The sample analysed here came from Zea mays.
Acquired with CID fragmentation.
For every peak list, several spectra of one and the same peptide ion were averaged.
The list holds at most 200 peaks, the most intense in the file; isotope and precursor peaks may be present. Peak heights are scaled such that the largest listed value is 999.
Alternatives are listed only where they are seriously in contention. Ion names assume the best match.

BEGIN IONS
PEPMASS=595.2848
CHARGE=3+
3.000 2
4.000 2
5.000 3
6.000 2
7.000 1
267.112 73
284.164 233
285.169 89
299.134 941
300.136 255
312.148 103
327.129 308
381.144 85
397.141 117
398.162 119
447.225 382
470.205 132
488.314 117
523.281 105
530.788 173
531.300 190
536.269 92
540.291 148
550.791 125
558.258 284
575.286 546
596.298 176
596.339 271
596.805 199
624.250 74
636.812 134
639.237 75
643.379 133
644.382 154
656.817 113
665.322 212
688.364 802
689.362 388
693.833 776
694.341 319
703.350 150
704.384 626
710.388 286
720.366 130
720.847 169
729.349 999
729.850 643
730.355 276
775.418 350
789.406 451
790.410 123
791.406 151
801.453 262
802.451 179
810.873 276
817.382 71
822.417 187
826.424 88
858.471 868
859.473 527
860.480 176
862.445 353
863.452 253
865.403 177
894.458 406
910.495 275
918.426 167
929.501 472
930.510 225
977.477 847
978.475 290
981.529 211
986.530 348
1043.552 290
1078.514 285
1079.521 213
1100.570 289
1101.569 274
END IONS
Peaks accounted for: y(2) +HK = 284.164; y(3) +Y = 447.225; y(4) +Q = 575.286; y(5) +L = 688.364; y(6) +L = 801.453; y(7) +G = 858.471; y(8) +A = 929.501; y(9) +G = 986.530; y(10) +G = 1043.552; y(11) +G = 1100.570; y(11)++ = 550.791; y(13)++ +GD = 636.812; y(14)++ +G = 665.322; y(15)++ +G = 693.833; y(16)++ +A = 729.349; y(17)++ +Y = 810.873; b(2) +YY = 327.129; b(3) +A = 398.162; y(4)-NH3 = 558.258; y(14)-NH3++ = 656.817; y(16)-NH3++ = 720.847; a(2) = 299.134; y(2) iso1 = 285.169; a(2) iso1 = 300.136; y(5) iso1 = 689.362; y(15)++ iso1 = 694.341; y(16)++ iso1 = 729.850; y(16)++ iso2 = 730.355; y(6) iso1 = 802.451; y(7) iso1 = 859.473; y(7) iso2 = 860.480; y(8) iso1 = 930.510; y(11) iso1 = 1101.569
Leading candidate: YYAGGGDGGGAGLLQYHK
Reliability: 99%
Modified residues: none
Calculated mass: 1782.8325 Da
Bond coverage: 15 of 17
Order taken from the database: G6-D7, H17-K18